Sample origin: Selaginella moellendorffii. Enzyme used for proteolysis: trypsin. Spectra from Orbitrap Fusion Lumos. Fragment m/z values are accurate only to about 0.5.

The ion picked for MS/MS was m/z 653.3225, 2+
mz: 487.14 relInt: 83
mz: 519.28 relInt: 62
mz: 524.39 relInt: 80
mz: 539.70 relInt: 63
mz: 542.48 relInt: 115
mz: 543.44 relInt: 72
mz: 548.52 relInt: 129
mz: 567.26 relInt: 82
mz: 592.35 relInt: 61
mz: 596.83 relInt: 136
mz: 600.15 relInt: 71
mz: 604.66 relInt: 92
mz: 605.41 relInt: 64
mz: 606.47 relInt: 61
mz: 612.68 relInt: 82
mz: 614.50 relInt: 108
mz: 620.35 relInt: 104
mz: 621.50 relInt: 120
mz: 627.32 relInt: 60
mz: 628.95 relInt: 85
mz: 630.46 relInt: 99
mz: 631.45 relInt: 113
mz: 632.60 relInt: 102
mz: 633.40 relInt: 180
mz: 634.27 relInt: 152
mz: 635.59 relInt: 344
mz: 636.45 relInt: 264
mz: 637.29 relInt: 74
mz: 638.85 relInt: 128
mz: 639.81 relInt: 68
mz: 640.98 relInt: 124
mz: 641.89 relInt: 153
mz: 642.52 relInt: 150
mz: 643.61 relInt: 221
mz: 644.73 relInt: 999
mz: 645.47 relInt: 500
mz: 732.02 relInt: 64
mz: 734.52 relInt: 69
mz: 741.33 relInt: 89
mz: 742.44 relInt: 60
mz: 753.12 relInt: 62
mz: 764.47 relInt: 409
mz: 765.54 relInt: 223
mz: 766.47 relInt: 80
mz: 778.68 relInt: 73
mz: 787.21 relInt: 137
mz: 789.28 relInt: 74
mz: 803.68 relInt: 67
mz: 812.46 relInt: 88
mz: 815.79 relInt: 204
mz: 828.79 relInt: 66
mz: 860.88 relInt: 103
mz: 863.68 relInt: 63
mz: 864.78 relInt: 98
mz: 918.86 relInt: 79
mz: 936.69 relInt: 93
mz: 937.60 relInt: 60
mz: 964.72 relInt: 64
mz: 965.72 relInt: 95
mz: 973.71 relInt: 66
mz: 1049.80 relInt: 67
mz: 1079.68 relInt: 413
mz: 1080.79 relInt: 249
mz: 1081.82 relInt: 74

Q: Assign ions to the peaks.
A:
519.28	y(5)
633.40	y(6)
764.47	y(7)
1079.68	y(10)
542.48	b(5)
973.71	b(9)
524.39	b(5)-18
644.73	prec-18^2
765.54	y(7)+i
1080.79	y(10)+i

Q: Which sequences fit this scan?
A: IIDTVMNGEEGK
Estimated confidence: 99%

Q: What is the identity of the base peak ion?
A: m/z 644.73 is due to prec-18^2, that is, the whole peptide after loss of water.